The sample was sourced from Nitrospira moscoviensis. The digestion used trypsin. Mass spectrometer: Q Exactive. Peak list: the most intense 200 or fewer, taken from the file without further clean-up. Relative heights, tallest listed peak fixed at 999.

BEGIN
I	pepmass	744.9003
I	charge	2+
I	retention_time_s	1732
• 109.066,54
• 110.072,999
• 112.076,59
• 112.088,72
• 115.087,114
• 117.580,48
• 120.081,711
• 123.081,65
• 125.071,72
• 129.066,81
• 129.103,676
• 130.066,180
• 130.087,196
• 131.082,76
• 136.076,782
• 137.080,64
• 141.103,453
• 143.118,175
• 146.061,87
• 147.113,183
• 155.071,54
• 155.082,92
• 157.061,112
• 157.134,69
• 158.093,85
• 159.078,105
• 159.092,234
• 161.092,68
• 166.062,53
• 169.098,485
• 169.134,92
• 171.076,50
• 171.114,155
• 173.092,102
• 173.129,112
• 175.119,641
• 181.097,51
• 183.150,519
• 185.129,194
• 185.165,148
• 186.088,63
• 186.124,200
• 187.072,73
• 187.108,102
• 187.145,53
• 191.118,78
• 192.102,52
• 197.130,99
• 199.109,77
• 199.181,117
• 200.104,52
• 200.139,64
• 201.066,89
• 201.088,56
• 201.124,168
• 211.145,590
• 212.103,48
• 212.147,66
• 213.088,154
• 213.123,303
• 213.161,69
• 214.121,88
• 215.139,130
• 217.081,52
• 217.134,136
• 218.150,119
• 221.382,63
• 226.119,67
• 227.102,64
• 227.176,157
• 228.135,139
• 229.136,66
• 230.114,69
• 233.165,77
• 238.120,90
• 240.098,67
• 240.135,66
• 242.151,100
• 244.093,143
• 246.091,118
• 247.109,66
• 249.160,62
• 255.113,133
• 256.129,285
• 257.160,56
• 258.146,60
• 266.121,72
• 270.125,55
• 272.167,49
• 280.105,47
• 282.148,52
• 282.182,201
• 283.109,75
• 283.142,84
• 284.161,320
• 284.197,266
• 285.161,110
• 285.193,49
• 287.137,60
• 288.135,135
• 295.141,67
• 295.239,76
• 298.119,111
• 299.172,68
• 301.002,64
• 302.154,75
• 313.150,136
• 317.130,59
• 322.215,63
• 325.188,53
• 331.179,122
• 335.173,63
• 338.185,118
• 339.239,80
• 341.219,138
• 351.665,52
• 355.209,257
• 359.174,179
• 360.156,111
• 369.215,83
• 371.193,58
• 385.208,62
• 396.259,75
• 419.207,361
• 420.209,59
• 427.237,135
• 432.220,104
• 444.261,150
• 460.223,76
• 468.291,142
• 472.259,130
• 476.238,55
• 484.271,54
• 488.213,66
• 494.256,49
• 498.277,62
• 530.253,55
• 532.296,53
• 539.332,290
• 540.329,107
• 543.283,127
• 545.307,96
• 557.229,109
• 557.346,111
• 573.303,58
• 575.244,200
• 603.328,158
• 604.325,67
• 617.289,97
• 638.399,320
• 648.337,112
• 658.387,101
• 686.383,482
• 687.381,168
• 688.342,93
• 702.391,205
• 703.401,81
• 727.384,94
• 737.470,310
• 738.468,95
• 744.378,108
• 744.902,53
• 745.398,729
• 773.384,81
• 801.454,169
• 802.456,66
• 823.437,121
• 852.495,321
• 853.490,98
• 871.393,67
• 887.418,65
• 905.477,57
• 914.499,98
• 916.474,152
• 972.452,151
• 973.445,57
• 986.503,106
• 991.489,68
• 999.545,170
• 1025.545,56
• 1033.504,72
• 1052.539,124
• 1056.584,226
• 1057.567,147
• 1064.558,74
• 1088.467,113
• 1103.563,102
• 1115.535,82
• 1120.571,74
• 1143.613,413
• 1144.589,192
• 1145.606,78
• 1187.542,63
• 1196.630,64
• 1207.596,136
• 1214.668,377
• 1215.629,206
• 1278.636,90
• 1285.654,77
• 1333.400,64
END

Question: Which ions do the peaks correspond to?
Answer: 175.119 (y1), 419.207 (y3), 532.296 (y4), 603.328 (y5), 702.391 (y6), 801.454 (y7), 916.474 (y8), 1120.571 (y10), 1207.596 (y11), 1278.636 (y12), 211.145 (b2), 282.182 (b3), 369.215 (b4), 573.303 (b6), 688.342 (b7), 158.093 (y1-NH3), 355.209 (y3-CH4SO), 468.291 (y4-CH4SO), 539.332 (y5-CH4SO), 638.399 (y6-CH4SO), 737.470 (y7-CH4SO), 852.495 (y8-CH4SO), 1056.584 (y10-CH4SO), 1103.563 (y10-NH3), 1143.613 (y11-CH4SO), 183.150 (a2), 341.219 (a4), 545.307 (a6), 238.120 (int PAS-H2O), 256.129 (int PAS), 284.197 (int VAL), 313.150 (int PASG), 385.208 (int DVVA), 575.244 (int PASGFD), 112.088 (imm(R-NH3)), 120.081 (imm(F)), 212.147 (b2 13C), 420.209 (y3 13C), 738.468 (y7-CH4SO 13C), 802.456 (y7 13C)

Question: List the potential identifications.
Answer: LPASGFDVVALPM(ox)R (confidence 0.99)